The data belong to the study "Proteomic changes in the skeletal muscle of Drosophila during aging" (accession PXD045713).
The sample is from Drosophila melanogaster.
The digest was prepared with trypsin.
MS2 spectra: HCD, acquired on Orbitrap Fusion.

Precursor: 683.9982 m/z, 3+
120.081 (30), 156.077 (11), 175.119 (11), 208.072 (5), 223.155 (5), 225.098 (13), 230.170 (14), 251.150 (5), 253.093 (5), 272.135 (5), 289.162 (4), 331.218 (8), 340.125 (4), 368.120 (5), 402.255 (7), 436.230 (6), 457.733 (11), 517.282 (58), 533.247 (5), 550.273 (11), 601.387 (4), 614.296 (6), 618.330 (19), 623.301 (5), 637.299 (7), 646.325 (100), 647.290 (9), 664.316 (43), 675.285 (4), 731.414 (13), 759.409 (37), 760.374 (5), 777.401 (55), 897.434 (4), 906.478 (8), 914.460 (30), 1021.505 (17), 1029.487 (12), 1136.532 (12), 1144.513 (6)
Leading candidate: [TMT6plex]-TADEIFDDHLNNFNR (very high, 99%)
Molecular formula: C86[13C]4H133N24[15N]O30; Calculated monoisotopic mass: 2048.9755 Da; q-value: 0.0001; Source protein: Amphiphysin (Amph, Q7KLE5); Organism: Drosophila melanogaster; Measured neutral mass: 2048.973 Da; Order not fixed by the main ion series: none
Assignments:
mz,ion
120.081,immonium F
175.119,y(1)
223.155,internal HL-28
225.098,internal DH-28
230.170,intact tag
251.150,internal HL
253.093,internal DH
272.135,y(2)-17
289.162,y(2)
331.218,b(1)
368.120,internal DDH
402.255,b(2)
436.230,y(3)
457.733,y(7)^2+
517.282,b(3)
533.247,y(4)-17
550.273,y(4)
618.330,a(4)
637.299,b(9)^2+
646.325,b(4)
647.290,y(5)-17
664.316,y(5)
731.414,a(5)
759.409,b(5)
760.374,y(6)-17
777.401,y(6)
897.434,y(7)-17
906.478,b(6)
914.460,y(7)
1021.505,b(7)
1029.487,y(8)
1136.532,b(8)
1144.513,y(9)